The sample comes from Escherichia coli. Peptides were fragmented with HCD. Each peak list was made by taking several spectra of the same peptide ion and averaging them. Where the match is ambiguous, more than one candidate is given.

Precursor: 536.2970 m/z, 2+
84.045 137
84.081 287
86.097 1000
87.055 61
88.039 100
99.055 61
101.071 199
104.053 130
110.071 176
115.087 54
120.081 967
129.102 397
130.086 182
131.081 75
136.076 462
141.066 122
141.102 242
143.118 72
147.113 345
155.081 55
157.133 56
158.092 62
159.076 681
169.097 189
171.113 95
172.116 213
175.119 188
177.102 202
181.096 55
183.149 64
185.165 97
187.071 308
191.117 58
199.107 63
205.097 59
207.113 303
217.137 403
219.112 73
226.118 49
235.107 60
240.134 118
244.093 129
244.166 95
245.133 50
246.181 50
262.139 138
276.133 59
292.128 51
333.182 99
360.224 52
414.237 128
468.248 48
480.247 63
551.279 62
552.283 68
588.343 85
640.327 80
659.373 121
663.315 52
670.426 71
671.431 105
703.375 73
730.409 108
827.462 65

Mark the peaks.
L/I immonium at 86.097, a2+ at 217.137, y1-H2O+ at 129.102, y1+ at 147.113, K-NH3 immonium at 84.081, y1-NH3+ at 130.086, M immonium at 104.053, y8++ at 414.237, y6+ at 659.373, internal PAA at 240.134, y7+ at 730.409, D immonium at 88.039, y8+ at 827.462, N immonium at 87.055, y3+ at 360.224, b2+ at 245.133, y2+ at 246.181, internal PAALD at 468.248

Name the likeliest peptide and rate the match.
MIPAALDNVK
ID confidence: 0.99

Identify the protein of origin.
Serine/threonine-protein kinase toxin HipA (hipA, P23874), residues 398 to 407.